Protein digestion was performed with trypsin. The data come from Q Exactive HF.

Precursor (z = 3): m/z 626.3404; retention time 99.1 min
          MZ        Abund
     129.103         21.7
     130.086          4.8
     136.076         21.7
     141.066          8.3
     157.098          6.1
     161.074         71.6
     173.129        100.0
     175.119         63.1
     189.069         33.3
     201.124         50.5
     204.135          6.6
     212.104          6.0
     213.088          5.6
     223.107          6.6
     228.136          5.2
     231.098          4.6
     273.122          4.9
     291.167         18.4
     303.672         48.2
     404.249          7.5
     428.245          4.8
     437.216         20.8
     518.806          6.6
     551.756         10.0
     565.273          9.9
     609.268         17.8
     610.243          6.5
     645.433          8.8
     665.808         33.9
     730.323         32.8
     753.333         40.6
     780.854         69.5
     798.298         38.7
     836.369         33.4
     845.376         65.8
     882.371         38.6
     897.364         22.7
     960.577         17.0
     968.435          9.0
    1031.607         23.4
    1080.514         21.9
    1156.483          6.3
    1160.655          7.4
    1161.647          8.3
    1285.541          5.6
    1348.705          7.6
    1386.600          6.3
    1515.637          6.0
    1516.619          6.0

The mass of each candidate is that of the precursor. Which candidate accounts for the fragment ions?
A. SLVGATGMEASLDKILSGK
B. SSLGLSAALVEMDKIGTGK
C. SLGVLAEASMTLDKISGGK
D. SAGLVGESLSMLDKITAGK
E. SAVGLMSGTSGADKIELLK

SLVGATGMEASLDKILSGK, option A. Matched b and y ions per candidate: 10 for A, 1 for B, 2 for C, 2 for D and 1 for E.

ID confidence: high, 99%
Annotated peaks:
- 204.135: y2
- 291.167: y3
- 404.249: y4
- 645.433: y6
- 960.577: y9
- 1031.607: y10
- 1160.655: y11
- 1348.705: y13
- 201.124: b2
- 428.245: b5
- 129.103: y1-H2O
- 130.086: y1-NH3
- 173.129: a2
- 228.136: internal-VGA